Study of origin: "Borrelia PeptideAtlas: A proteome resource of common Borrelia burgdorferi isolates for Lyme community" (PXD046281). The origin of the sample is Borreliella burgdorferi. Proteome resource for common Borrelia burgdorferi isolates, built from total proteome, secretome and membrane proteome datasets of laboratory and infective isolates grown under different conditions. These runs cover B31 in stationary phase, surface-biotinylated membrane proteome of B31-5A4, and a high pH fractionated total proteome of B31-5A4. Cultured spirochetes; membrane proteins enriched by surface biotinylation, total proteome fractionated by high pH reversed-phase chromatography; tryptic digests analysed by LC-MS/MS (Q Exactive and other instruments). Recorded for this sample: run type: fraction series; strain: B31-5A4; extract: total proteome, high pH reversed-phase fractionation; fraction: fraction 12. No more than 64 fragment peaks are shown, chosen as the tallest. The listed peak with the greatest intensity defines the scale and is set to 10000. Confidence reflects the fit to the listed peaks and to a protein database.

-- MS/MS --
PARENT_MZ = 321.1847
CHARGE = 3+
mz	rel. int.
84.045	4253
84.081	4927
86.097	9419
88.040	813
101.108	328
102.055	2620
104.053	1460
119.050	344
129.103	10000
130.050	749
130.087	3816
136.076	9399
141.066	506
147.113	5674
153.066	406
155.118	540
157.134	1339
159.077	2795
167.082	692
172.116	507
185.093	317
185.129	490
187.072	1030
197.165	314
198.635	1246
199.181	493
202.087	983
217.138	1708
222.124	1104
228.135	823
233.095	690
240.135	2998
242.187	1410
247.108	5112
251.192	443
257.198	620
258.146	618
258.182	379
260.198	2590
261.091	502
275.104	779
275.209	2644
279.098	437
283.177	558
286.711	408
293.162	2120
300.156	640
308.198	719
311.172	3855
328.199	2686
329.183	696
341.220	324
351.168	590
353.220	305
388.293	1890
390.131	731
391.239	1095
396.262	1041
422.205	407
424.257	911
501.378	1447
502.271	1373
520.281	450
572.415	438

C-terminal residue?
Lysine (K).

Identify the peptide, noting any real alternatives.
#1 [Glu->pyro-Glu]-EYDALIKK | 99%

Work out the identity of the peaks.
147.113,y1
275.209,y2
388.293,y3
501.378,y4
251.192,y4^2+
572.415,y5
286.711,y5^2+
275.104,b2
390.131,b3
129.103,y1-18
130.087,y1-17
257.198,y2-18
258.182,y2-17
84.045,a1
247.108,a2
157.134,int. AL-28
159.077,int. DA-28
185.129,int. AL
187.072,int. DA
242.187,int. IK
279.098,int. YD
300.156,int. DAL
84.081,immonium K-17
86.097,immonium L/I
88.040,immonium D
101.108,immonium K
102.055,immonium E
136.076,immonium Y

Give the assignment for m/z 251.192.
The ion y4^2+ gives the peak at m/z 251.192; it corresponds to the last 4 residues (LIKK), charge 2+.

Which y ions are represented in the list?
y1, y2, y3, y4 and y5.